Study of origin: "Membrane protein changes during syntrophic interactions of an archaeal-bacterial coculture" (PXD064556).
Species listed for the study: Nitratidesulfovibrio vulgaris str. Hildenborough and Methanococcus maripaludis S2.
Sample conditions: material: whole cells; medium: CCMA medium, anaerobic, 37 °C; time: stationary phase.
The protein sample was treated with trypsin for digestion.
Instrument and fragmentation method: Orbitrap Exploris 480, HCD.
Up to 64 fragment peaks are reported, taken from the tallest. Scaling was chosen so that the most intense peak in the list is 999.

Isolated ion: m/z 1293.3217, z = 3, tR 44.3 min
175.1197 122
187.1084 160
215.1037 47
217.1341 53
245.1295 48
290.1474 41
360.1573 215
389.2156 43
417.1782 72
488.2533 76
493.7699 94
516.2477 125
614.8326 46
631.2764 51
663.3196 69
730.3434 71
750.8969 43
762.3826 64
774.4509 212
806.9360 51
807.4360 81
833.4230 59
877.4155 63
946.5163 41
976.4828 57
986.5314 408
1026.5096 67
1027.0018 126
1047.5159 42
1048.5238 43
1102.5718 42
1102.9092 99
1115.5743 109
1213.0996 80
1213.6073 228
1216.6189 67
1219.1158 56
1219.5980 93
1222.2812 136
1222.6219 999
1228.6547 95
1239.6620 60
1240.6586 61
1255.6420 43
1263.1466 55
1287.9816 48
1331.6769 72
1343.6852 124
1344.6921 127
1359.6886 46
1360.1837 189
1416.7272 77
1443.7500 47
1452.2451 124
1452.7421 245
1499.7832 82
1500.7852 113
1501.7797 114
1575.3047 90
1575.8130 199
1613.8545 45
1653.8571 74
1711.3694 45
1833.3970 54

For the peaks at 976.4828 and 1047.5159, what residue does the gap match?
Gap 71.0331: alanine (A), residue mass 71.0371.

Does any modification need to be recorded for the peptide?
No, there is none to report.

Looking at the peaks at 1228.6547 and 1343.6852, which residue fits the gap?
The gap comes to 115.0305. The residue that fits is aspartate (D), residue mass 115.0269.

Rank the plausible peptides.
  DVPFDGVFVAIGHVPNSEQAADLGVDLEPDGSIKVDR [99%]

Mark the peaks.
175.1197  y1
290.1474  y2
389.2156  y3
774.4509  y7
986.5314  y9
493.7699  y9^2+
1115.5743  y10
1228.6547  y11
614.8326  y11^2+
1343.6852  y12
1499.7832  y14
806.9360  y15^2+
1213.0996  y23^2+
1359.6886  y26^2+
215.1037  b2
631.2764  b6
730.3434  b7
877.4155  b8
976.4828  b9
1047.5159  b10
187.1084  a2
360.1573  internal-PFD
417.1782  internal-PFDG
516.2477  internal-PFDGV
663.3196  internal-PFDGVF
807.4360  y15^2+ M+1
1048.5238  b10 M+1
1213.6073  y23^2+ M+1
1344.6921  y12 M+1
1500.7852  y14 M+1
1501.7797  y14 M+2

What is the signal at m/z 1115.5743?
You are looking at y10 at m/z 1115.5743, which corresponds to the last 10 residues (EPDGSIKVDR), charge 1+.

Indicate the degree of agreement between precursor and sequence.
Compared with the calculated m/z (1293.3129), the error amounts to +6.8 ppm.